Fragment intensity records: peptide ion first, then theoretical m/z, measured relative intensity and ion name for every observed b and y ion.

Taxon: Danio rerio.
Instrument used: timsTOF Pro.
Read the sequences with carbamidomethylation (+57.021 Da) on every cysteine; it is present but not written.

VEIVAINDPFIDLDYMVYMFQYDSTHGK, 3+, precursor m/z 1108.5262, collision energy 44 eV
    [229.118 20] b2
    [341.193 16] y3
    [342.202 66] b3
    [441.271 100] b4
    [442.241 21] y4
    [512.308 44] b5
    [529.273 13] y5
    [541.749 18] y9²⁺
    [607.269 16] y10²⁺
    [625.392 35] b6
    [644.300 20] y6
    [688.801 8] y11²⁺
    [738.335 19] y12²⁺
    [739.435 7] b7
    [807.363 10] y7
    [854.462 20] b8
    [885.387 6] y14²⁺
    [935.422 19] y8
    [942.900 10] y15²⁺
    [951.515 7] b9
    [1056.956 4] y17²⁺
    [1082.490 15] y9
    [1098.583 4] b10
    [1113.498 7] y18²⁺
    [1211.667 9] b11
    [1213.531 10] y10
    [1235.558 17] y20²⁺
    [1293.072 15] y21²⁺
    [1326.694 3] b12
    [1350.093 15] y22²⁺
    [1376.594 3] y11
    [1406.635 4] y23²⁺
    [1442.154 24] y24²⁺
    [1491.688 7] y25²⁺
    [1548.230 9] y26²⁺
    [1606.703 7] y13
    [1612.751 3] y27²⁺

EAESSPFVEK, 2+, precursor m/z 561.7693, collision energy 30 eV
    [201.087 19] b2
    [276.155 34] y2
    [330.130 40] b3
    [375.224 33] y3
    [417.162 39] b4
    [522.292 37] y4
    [619.345 100] y5
    [706.377 47] y6
    [793.409 95] y7
    [922.452 53] y8
    [993.489 48] y9

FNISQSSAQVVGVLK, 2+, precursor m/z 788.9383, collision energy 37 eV
    [260.197 31] y2
    [262.119 43] b2
    [359.265 29] y3
    [375.203 63] b3
    [416.287 100] y4
    [462.235 45] b4
    [515.355 32] y5
    [590.293 32] b5
    [614.424 14] y6
    [677.325 57] b6
    [742.482 64] y7
    [764.357 26] b7
    [813.519 50] y8
    [835.394 27] b8
    [900.551 26] y9
    [963.453 20] b9
    [987.583 52] y10
    [1062.521 19] b10
    [1115.642 33] y11
    [1202.674 39] y12
    [1218.611 27] b12
    [1315.758 43] y13

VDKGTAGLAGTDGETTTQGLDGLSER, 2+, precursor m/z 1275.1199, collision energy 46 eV
    [343.198 44] b3
    [400.219 81] b4
    [561.299 100] y5
    [572.304 65] b6
    [629.325 42] b7
    [742.409 35] b8
    [813.446 56] b9
    [846.432 40] y8
    [1075.538 81] y10
    [1086.543 39] b12
    [1277.633 70] y12

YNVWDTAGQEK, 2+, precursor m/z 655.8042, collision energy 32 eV
    [276.155 6] y2
    [278.114 100] b2
    [377.182 45] b3
    [404.214 20] y3
    [461.235 55] y4
    [532.273 55] y5
    [633.320 23] y6
    [678.288 19] b5
    [748.347 49] y7
    [934.427 65] y8
    [1033.495 32] y9

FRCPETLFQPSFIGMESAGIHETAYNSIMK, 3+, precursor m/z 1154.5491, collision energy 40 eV
    [278.153 84] y2
    [304.177 64] b2
    [391.237 49] y3
    [464.207 15] b3
    [478.269 100] y4
    [597.285 15] y10²⁺
    [638.811 59] b10²⁺
    [682.337 72] y12²⁺
    [755.376 31] y6
    [755.861 74] b12²⁺
    [761.372 36] y14²⁺
    [812.403 43] b13²⁺
    [904.435 16] b7
    [919.924 36] y17²⁺
    [927.460 51] y8
    [1014.471 56] b17²⁺
    [1051.503 15] b8
    [1056.503 33] y9
    [1135.043 33] b20²⁺
    [1142.043 51] y21²⁺
    [1203.572 46] b21²⁺
    [1206.072 64] y22²⁺
    [1268.093 75] b22²⁺
    [1336.148 25] y24²⁺
    [1435.667 93] b25²⁺

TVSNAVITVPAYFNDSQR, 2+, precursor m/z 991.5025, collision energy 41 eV
    [288.155 5] b3
    [390.210 33] y3
    [402.198 29] b4
    [473.235 47] b5
    [505.237 5] y4
    [572.304 100] b6
    [619.279 17] y5
    [685.388 18] b7
    [766.348 22] y6
    [786.436 46] b8
    [885.504 40] b9
    [929.411 18] y7
    [1000.448 20] y8
    [1053.594 6] b11
    [1097.501 24] y9
    [1196.569 20] y10
    [1297.617 31] y11
    [1410.701 11] y12
    [1509.770 7] y13
    [1679.828 26] b16